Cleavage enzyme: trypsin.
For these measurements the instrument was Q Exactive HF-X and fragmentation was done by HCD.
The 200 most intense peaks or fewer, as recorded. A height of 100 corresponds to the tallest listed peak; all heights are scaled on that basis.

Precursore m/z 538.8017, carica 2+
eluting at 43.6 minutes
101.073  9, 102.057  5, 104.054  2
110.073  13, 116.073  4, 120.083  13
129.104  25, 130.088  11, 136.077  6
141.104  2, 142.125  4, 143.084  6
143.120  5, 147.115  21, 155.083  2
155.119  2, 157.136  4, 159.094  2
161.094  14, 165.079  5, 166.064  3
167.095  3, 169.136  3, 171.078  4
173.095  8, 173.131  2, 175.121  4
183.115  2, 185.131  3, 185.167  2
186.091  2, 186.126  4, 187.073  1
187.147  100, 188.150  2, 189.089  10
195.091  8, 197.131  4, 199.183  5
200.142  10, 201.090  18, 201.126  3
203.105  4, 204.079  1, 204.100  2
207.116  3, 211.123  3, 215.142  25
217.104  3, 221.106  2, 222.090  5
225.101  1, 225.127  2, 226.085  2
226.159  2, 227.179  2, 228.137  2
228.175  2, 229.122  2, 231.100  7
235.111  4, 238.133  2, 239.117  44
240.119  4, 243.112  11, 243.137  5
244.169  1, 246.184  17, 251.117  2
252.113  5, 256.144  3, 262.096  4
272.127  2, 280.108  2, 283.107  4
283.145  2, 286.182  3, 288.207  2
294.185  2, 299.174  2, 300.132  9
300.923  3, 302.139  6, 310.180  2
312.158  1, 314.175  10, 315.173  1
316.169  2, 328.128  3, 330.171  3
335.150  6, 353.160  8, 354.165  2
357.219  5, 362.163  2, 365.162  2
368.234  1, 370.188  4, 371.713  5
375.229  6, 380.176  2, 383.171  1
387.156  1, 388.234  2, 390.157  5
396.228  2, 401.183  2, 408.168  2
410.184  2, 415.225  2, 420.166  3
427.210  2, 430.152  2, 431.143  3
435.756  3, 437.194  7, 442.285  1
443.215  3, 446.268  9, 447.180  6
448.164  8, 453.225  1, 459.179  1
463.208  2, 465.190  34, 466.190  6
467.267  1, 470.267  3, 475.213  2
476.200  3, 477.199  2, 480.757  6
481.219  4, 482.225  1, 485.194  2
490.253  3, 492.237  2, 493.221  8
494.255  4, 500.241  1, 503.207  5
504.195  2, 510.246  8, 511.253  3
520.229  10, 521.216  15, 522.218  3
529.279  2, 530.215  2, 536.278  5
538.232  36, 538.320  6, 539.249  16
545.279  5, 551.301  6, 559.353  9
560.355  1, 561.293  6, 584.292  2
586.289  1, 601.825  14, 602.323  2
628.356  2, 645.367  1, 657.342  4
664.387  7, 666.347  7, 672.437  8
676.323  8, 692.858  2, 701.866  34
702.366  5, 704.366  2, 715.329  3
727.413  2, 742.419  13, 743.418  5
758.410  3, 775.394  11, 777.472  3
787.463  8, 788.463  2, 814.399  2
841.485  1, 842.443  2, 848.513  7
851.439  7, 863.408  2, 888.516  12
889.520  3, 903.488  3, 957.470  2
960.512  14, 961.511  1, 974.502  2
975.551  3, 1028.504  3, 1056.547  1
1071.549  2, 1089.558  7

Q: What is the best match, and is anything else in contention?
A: TSTDLIAEVK
Assignment confidence: almost certain

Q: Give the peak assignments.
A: y1-18 129.104, y1 147.115, y2 246.184, a2 161.094, y8 888.516, y1-17 130.088, b2 189.089, y4 446.268, y5 559.353, y7 787.463, y6 672.437, y3 375.229, y3-18 357.219, immonium E 102.057, b2-18 171.078, y9 975.551, y8 M+1 889.520, y8-18^2+ 435.756, y2-18 228.175, b3-18 272.127, y7 M+1 788.463, b5-18 500.241, y5 M+1 560.355, b4-18 387.156

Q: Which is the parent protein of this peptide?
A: Carbamate kinase (arcC, A0AAW9K080, Carnobacterium maltaromaticum), residues 32 to 41.